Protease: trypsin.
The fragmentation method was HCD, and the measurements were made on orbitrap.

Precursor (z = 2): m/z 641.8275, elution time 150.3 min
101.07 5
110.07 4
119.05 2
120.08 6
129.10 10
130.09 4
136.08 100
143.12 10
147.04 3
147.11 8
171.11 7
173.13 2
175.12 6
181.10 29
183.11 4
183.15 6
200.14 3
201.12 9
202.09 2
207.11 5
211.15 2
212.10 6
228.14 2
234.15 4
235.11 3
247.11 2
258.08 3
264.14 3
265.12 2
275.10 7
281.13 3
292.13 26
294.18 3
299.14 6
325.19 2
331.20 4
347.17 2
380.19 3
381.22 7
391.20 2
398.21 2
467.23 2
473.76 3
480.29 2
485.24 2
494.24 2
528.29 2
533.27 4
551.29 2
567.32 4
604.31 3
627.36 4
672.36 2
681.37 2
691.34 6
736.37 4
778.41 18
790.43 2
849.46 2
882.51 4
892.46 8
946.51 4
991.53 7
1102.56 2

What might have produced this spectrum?
* YQVNPNSVSFK (99%)

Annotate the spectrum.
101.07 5 imm(Q)
110.07 4 n/a
119.05 2 n/a
120.08 6 imm(F)
129.10 10 y1-18
130.09 4 y1-17
136.08 100 imm(Y)
143.12 10 n/a
147.04 3 n/a
147.11 8 y1
171.11 7 n/a
173.13 2 n/a
175.12 6 n/a
181.10 29 n/a
183.11 4 n/a
183.15 6 n/a
200.14 3 internal QV-28
201.12 9 n/a
202.09 2 n/a
207.11 5 internal SF-28
211.15 2 n/a
212.10 6 internal NP
228.14 2 internal QV
234.15 4 n/a
235.11 3 internal SF
247.11 2 n/a
258.08 3 n/a
264.14 3 a2
265.12 2 n/a
275.10 7 b2-17
281.13 3 internal PNS-18
292.13 26 b2
294.18 3 y2
299.14 6 internal PNS
325.19 2 n/a
331.20 4 n/a
347.17 2 n/a
380.19 3 n/a
381.22 7 y3
391.20 2 b3
398.21 2 internal PNSV
467.23 2 n/a
473.76 3 n/a
480.29 2 y4
485.24 2 internal PNSVS
494.24 2 n/a
528.29 2 n/a
533.27 4 n/a
551.29 2 y10-18(2+)
567.32 4 y5
604.31 3 n/a
627.36 4 n/a
672.36 2 n/a
681.37 2 y6
691.34 6 n/a
736.37 4 n/a
778.41 18 y7
790.43 2 n/a
849.46 2 n/a
882.51 4 n/a
892.46 8 y8
946.51 4 n/a
991.53 7 y9
1102.56 2 y10-17

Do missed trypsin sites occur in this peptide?
Missed cleavages: none.

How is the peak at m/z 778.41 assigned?
m/z 778.41 is y7: the last 7 residues (PNSVSFK), charge 1+.